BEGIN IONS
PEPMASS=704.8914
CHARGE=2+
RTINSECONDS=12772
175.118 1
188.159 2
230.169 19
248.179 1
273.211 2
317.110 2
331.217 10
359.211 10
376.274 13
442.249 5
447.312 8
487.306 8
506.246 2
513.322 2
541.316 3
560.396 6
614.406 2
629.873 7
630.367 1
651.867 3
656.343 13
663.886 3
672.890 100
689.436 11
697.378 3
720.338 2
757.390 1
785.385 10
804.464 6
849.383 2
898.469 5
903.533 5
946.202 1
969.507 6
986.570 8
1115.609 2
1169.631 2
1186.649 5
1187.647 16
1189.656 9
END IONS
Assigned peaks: 376.274 y(1) +K[TMT6plex], 447.312 y(2) +A, 560.396 y(3) +L, 689.436 y(4) +E, 804.464 y(5) +D, 903.533 y(6) +V, 359.211 b(1) +[TMT6plex]-E, 506.246 b(2) +M[Oxidation], 720.338 b(4) +VD, 849.383 b(5) +E, 986.570 y(7)-CH4SO, 442.249 b(2)-CH4SO, 541.316 b(3)-CH4SO, 656.343 b(4)-CH4SO, 785.385 b(5)-CH4SO, 898.469 b(6)-CH4SO, 969.507 b(7)-CH4SO, 331.217 a(1), 672.890 precursor-CH4SO^2+, 230.169 whole tag
Putative IDs:
- [TMT6plex]-EM[Oxidation]VDELAK[TMT6plex]	99%
Elemental formula: C55[13C]8H107N11[15N]2O20S; Theoretical neutral mass: 1407.7685 Da; Matched intensity: 76%; Bonds covered: 7 of 7; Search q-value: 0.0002; Order not fixed by the main ion series: none

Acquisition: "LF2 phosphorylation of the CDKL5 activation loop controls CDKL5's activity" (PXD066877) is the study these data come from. The biological source of the sample is Chlamydomonas reinhardtii. Conditions of this sample: method: TMT 6-plex, Q Exactive Plus. For digestion, trypsin was used. The method of fragmentation was HCD.